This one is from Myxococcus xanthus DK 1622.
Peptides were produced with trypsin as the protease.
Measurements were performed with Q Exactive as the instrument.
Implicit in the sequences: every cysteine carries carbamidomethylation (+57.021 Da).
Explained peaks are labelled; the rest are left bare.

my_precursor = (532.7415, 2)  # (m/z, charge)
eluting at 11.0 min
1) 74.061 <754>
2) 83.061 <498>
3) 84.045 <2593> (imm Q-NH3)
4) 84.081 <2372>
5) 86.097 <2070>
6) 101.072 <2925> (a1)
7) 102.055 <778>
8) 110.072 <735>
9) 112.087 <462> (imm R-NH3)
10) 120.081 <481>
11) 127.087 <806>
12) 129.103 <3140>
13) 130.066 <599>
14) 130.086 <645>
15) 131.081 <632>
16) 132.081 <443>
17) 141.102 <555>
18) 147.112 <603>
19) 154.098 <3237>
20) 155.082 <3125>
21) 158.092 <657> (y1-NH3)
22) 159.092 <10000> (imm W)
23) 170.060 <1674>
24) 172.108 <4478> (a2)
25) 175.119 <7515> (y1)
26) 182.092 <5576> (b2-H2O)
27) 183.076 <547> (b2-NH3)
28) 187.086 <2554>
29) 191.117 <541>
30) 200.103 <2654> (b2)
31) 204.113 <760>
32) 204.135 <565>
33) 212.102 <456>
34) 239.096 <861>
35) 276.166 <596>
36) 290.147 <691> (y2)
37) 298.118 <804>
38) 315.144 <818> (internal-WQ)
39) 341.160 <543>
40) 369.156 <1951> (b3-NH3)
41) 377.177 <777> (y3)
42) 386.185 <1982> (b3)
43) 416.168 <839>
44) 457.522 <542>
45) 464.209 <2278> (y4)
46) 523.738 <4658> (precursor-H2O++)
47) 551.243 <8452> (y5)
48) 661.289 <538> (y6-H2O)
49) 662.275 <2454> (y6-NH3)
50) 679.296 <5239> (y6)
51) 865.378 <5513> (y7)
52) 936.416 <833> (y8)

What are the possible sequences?
QAWQSSSDR, secure

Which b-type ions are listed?
b2 and b3.